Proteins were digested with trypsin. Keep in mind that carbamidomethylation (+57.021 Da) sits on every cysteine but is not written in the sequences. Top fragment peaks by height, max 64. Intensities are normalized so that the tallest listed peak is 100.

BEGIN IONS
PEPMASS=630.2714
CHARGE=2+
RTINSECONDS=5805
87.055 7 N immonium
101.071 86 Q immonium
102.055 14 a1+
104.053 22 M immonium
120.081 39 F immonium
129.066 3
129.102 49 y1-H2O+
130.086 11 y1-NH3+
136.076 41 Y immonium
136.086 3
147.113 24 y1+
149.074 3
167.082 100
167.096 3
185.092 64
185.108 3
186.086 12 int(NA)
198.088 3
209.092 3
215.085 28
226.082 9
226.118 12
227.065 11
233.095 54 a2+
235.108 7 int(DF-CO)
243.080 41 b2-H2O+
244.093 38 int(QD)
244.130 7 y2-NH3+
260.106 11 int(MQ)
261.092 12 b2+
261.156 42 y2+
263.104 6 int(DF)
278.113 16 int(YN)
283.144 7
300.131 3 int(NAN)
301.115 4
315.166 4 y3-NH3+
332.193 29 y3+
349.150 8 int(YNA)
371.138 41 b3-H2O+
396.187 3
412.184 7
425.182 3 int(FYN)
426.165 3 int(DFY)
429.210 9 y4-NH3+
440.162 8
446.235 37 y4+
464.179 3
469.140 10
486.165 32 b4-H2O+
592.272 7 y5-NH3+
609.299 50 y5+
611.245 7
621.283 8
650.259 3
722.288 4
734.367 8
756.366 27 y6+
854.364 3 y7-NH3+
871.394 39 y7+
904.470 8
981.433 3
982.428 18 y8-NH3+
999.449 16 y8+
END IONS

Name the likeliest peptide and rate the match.
EMQDFYNANK (99%)

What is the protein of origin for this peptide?
Putative peptidyl-prolyl cis-trans isomerase HP_0175 (HP_0175, P56112, Helicobacter pylori), residues 139 to 148.

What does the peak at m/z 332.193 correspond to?
For m/z 332.193, the assignment is y3+: the last 3 residues (ANK), charge 1+.